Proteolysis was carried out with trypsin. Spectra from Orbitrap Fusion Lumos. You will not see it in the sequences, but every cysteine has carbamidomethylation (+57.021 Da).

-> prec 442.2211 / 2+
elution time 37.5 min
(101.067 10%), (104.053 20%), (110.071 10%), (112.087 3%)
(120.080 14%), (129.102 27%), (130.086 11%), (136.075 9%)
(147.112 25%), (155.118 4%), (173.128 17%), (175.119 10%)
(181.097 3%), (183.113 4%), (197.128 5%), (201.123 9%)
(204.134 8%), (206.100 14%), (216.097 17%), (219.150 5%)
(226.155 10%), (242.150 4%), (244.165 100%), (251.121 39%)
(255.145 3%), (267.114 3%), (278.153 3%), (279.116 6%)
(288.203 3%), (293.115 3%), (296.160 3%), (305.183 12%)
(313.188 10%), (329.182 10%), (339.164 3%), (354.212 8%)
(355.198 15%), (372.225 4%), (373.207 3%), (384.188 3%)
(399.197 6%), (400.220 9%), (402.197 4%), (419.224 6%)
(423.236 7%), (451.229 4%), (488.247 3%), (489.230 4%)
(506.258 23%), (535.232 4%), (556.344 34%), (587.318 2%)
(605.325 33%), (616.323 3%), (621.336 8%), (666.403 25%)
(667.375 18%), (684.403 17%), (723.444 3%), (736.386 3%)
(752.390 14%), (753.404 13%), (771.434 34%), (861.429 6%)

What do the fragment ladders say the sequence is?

The precursor's neutral mass is 882.428 Da, given m/z 442.2211 and charge 2+.

From a start of water plus a proton (19.018), the y ions read from the C-terminal end:
y1 147.112: +128.094 = K
y2 204.134: +57.022 = G
y3 305.183: +101.049 = T
y4 419.224: +114.041 = N
y5 506.258: +87.034 = S
y6 605.325: +99.067 = V
y7 752.390: +147.065 = F
Last y ion to MH+: 131.04 = M

Answer: the peptide is MFVSNTGK, with calculated mass 882.427 Da.

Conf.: 99%
Assignments:
147.11,y1
204.13,y2
305.18,y3
419.22,y4
506.26,y5
605.33,y6
752.39,y7
279.12,b2
129.10,y1-H2O
130.09,y1-NH3
402.20,y4-NH3
488.25,y5-H2O
489.23,y5-NH3
587.32,y6-H2O
251.12,a2
104.05,immonium M
120.08,immonium F